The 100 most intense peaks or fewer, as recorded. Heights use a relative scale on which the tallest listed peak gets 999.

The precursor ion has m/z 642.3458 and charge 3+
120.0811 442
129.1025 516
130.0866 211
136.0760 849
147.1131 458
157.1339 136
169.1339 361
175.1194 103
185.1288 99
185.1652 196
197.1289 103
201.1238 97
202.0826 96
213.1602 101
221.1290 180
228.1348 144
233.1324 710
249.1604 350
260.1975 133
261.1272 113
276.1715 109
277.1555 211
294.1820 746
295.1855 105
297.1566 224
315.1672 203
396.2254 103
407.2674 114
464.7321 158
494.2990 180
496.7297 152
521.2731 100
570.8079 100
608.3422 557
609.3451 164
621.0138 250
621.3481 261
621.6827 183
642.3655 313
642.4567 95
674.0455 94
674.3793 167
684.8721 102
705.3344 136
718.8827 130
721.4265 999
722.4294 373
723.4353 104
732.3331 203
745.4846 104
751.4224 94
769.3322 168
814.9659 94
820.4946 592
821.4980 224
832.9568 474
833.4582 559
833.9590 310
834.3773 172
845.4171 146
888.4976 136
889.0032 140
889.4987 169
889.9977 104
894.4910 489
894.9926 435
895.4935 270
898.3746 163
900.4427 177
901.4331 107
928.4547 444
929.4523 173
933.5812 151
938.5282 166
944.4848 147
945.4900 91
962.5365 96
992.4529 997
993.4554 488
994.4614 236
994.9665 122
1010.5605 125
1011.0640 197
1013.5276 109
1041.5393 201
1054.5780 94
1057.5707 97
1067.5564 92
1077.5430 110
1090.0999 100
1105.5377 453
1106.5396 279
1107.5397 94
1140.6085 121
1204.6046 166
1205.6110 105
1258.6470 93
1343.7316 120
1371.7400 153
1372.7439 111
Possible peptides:
#1 M(ox)IYRPEGELVINSIFK [99%]
PTMs: oxidation on M1
Formula: C88H141N21O25S
Precursor error: +1.4 ppm
Precursor neutral mass: 1924.016 Da
Order not shown by the fragments: R4-E8
Fragment assignments: y1 at 147.1131, y2 at 294.1820, y3 at 407.2674, y4 at 494.2990, y5 at 608.3422, y6 at 721.4265, y7 at 820.4946, y8 at 933.5812, y13++ at 751.4224, y14++ at 832.9568, y15++ at 889.4987, b2 at 261.1272, b8 at 992.4529, b8++ at 496.7297, b9 at 1105.5377, b10 at 1204.6046, y1-H2O at 129.1025, y1-NH3 at 130.0866, y2-H2O at 276.1715, y2-NH3 at 277.1555, b2-CH4SO at 197.1289, b8-CH4SO at 928.4547, b9-CH4SO at 1041.5393, b10-CH4SO at 1140.6085, a2 at 233.1324, a9 at 1077.5430, precursor-CH4SO+++ at 621.0138, int(LV-CO) at 185.1652, int(SI) at 201.1238, int(NS) at 202.0826, int(LV) at 213.1602, int(IN) at 228.1348, int(INS-H2O) at 297.1566, int(INS) at 315.1672, imm F at 120.0811, imm Y at 136.0760, y2 M+1 at 295.1855, y5 M+1 at 609.3451, precursor-CH4SO+++ M+1 at 621.3481, precursor-CH4SO+++ M+2 at 621.6827, y6 M+1 at 722.4294, y6 M+2 at 723.4353, y7 M+1 at 821.4980, y14++ M+1 at 833.4582, y14++ M+2 at 833.9590, y15++ M+1 at 889.9977, b8-CH4SO M+1 at 929.4523, b8 M+1 at 993.4554, b8 M+2 at 994.4614, b9 M+1 at 1106.5396, b9 M+2 at 1107.5397, b10 M+1 at 1205.6110

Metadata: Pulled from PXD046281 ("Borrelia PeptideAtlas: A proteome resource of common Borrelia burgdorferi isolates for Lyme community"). Sample: Borreliella burgdorferi. Cultured spirochetes; membrane proteins enriched by surface biotinylation, total proteome fractionated by high pH reversed-phase chromatography; tryptic digests analysed by LC-MS/MS (Q Exactive and other instruments).